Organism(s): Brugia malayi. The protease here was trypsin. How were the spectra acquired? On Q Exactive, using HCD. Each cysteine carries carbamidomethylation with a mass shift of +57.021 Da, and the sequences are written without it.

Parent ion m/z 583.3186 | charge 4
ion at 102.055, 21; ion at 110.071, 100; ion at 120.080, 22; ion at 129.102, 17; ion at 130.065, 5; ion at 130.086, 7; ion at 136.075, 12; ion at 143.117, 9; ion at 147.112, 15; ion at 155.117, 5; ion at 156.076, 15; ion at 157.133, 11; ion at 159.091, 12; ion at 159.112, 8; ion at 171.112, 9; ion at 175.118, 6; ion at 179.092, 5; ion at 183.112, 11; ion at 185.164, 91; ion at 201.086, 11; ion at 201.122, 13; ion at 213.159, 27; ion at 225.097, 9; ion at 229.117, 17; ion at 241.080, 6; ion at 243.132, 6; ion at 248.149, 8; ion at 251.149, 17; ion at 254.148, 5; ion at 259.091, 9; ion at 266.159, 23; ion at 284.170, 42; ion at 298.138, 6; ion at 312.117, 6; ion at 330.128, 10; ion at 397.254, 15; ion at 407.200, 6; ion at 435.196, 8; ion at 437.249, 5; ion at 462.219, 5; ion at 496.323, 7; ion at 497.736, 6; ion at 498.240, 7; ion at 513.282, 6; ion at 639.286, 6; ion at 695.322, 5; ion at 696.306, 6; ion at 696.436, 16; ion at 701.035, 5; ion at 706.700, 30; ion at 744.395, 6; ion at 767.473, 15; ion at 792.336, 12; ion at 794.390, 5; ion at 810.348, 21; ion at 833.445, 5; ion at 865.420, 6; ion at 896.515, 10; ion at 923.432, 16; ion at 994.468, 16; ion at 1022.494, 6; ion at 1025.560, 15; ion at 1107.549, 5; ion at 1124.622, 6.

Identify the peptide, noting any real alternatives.
  VIEVSHWGNIAVEEAISVIHK, 99%

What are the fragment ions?
102.055	immonium E
110.071	immonium H
129.102	y1-H2O
130.086	y1-NH3
143.117	internal AV-CO
147.112	y1
159.091	immonium W
171.112	internal AV
183.112	internal IS-H2O
185.164	a2
201.086	internal EA
201.122	internal IS
213.159	b2
225.097	internal SH
229.117	internal EV
241.080	internal EE-H2O
243.132	internal IE
251.149	internal IH
259.091	internal EE
266.159	y2-H2O
284.170	y2
312.117	internal EEA-H2O
330.128	internal EEA
397.254	y3
437.249	internal SVIH
496.323	y4
513.282	y9²⁺
696.436	y6
706.700	y19³⁺
744.395	y20³⁺
767.473	y7
833.445	y15²⁺
896.515	y8
1022.494	b9
1025.560	y9
1124.622	y10